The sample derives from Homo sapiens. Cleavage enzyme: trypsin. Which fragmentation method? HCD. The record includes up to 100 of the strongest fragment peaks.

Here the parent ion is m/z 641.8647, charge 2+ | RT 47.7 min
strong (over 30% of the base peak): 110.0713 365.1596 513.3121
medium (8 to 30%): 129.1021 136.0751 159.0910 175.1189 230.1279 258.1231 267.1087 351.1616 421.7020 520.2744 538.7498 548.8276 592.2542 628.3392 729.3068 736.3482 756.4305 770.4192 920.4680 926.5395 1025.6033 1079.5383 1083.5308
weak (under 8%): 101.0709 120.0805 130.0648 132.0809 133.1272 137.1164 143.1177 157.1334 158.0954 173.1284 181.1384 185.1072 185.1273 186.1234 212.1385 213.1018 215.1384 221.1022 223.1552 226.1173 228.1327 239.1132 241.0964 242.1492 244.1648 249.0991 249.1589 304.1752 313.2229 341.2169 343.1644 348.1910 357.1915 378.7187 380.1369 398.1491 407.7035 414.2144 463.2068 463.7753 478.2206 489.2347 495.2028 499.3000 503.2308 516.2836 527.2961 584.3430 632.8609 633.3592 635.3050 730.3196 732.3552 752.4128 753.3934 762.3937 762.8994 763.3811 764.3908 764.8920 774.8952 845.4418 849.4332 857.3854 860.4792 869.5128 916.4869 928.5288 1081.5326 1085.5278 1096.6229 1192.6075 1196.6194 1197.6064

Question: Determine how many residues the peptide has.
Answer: Length: 11 residues.

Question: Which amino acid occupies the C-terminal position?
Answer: It is arginine (R).

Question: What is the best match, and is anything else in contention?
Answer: WAVGIKDPQIR - 99%

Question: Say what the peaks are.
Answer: 513.31 y4+ | 258.12 b2+ | 926.54 y8+ | 756.43 y6+ | 770.42 b7+ | 230.13 a2+ | 628.34 y5+ | 1025.60 y9+ | 548.83 y10++ | 159.09 immonium W | 175.12 y1+ | 633.36 prec-NH3++ | 463.78 y8++ | 414.21 b4+ | 752.41 b7-H2O+ | 527.30 b5+ | 499.30 a5+ | 357.19 b3+ | 869.51 y7+ | 158.10 y1-NH3+ | 101.07 immonium Q | 753.39 b7-NH3+ | 378.72 y6++ | 228.13 internal AVG | 341.22 internal AVGI | 632.86 prec-H2O++

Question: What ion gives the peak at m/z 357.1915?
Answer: m/z: 357.1915 | Ion: b3+ | Description: the first 3 residues (WAV), charge 1+

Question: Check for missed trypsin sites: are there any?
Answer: Yes, 1: after K6.

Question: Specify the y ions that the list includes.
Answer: y1, y4, y5, y6, y7, y8, y9 and y10.